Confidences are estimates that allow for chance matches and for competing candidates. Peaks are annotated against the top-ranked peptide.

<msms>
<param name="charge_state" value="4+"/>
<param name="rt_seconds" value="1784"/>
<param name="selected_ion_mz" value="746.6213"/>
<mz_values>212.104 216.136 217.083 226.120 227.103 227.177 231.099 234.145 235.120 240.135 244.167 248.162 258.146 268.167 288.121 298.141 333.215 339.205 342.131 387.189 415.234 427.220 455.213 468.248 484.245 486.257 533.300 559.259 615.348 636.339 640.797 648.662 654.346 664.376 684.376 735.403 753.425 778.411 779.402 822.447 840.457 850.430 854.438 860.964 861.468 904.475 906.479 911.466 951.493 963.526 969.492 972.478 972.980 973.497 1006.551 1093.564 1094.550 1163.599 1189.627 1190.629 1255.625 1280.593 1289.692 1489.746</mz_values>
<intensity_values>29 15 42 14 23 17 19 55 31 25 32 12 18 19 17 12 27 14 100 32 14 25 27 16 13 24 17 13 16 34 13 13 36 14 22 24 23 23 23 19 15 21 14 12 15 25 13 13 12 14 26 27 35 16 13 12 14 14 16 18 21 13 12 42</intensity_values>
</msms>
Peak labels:
234.145  y_2 +SK
333.215  y_3 +V
664.376  y_6 +MSI
779.402  y_7 +D
850.430  y_8 +A
963.526  y_9 +L
1255.625  y_11 +YE
1489.746  y_13 +PH
972.478  y_17(2+)
648.662  y_17(3+)
258.146  b_2 +EK
486.257  b_4 +VE
654.346  b_6 +PA
753.425  b_7 +V
840.457  b_8 +S
969.492  b_9 +E
216.136  y_2-H2O
240.135  b_2-H2O
339.205  b_3-H2O
468.248  b_4-H2O
235.120  b_4-NH3(2+)
636.339  b_6-H2O
735.403  b_7-H2O
822.447  b_8-H2O
951.493  b_9-H2O
217.083  internal SE
227.103  internal EP
268.167  internal PAV
288.121  internal SEA
298.141  internal EPA
342.131  internal PED
387.189  internal AVSE
455.213  internal PEDI
484.245  internal PAVSE
972.980  y_17(2+) 13C
Peptide candidates: {"EKVEPAVSEAPEDIPHYELADMSIVSK": "99%"}
Chemical formula: C131H207N31O46S; Theoretical neutral mass: 2982.4532 Da; Precursor error: +1.0 ppm; Bonds covered: 15 of 26; Protein match: Putative TonB-dependent receptor (NITMOv2_0554, A0A0K2G7T3); Protein positions: 103-129; Organism: Nitrospira moscoviensis; Stretches of unproven order: E1-K2, V3-E4, P5-A6, P11-I14, P15-H16, Y17-E18, M22-I24, S26-K27

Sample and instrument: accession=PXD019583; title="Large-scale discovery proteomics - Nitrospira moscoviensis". Species: Nitrospira moscoviensis. Sample conditions: strain: M-1; genome: NZ_CP011801.1; material: cells; medium: NOB mineral salts medium with nitrite; setting: membrane bioreactor, steady state; extract: membrane protein fraction (DDM solubilised). Digested with trypsin. Instrument: Q Exactive.